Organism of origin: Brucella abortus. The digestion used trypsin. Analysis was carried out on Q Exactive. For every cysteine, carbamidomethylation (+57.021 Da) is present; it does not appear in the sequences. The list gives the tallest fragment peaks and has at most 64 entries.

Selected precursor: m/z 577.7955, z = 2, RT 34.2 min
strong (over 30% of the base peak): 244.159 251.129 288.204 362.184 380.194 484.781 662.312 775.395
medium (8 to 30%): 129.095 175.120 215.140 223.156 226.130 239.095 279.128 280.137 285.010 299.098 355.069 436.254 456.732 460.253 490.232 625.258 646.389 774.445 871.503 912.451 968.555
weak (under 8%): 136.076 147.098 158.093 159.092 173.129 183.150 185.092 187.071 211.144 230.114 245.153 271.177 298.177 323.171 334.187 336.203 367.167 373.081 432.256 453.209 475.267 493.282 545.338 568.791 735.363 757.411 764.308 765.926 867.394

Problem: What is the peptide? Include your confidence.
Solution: EIHISDGDLR [firm]

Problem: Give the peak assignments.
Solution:
* 158.093 = y1-NH3
* 175.120 = y1
* 215.140 = a2
* 271.177 = y2-NH3
* 288.204 = y2
* 362.184 = b3-H2O
* 380.194 = b3
* 453.209 = internal-HISD
* 456.732 = y8++
* 460.253 = y4
* 475.267 = b4-H2O
* 493.282 = b4
* 568.791 = precursor-H2O++
* 662.312 = y6
* 775.395 = y7
* 867.394 = b8
* 912.451 = y8
Looks chimeric with: GEPPQTLGSIR (2+), giving b2 187.071, y4 432.256, y5 545.338, y6 646.389, y7 774.445, y8 871.503, y9 968.555